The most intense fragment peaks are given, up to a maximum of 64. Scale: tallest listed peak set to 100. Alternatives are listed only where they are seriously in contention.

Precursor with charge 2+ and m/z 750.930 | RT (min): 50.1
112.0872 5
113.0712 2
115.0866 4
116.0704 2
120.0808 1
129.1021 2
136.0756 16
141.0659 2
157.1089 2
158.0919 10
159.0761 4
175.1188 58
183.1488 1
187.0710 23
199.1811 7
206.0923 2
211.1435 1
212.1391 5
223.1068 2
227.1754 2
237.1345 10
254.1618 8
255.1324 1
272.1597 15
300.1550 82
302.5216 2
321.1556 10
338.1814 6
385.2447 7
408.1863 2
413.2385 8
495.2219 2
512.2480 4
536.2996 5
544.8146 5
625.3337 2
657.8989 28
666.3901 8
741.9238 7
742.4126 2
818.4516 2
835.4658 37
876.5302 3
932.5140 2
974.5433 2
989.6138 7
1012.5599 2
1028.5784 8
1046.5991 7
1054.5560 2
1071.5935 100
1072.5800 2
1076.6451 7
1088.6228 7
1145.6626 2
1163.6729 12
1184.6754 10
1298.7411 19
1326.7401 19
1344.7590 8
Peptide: GEIIPRPIISSYR [99%]
Modified residues: none
Chemical formula: C68H113N19O19
Share of listed intensity explained: 89%
Explained peaks: immonium R-NH3 at 112.09, immonium Y at 136.08, y1-H2O at 157.11, y1-NH3 at 158.09, a2 at 159.08, y1 at 175.12, int. IP-CO at 183.15, b2 at 187.07, int. II-CO at 199.18, int. IP at 211.14, int. II at 227.18, int. PR at 254.16, a3 at 272.16, b3 at 300.16, y2-NH3 at 321.16, y2 at 338.18, a4 at 385.24, y3-NH3 at 408.19, b4 at 413.24, y4-NH3 at 495.22, y4 at 512.25, y9-NH3++ at 536.30, y9++ at 544.81, y5 at 625.33, y11++ at 657.90, b6 at 666.39, p-H2O++ at 741.92, p-NH3++ at 742.41, y7 at 835.47, b8 at 876.53, y8-NH3 at 974.54, b9 at 989.61, y9-NH3 at 1071.59, b10 at 1076.65, y9 at 1088.62, b11-H2O at 1145.66, b11 at 1163.67, y10-NH3 at 1184.68, a12 at 1298.74, b12 at 1326.74

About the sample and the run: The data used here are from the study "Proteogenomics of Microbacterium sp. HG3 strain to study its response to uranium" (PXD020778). Species: Microbacterium sp. Sample conditions: strain: HG3. Digestion protease: trypsin. Spectra from Q Exactive HF.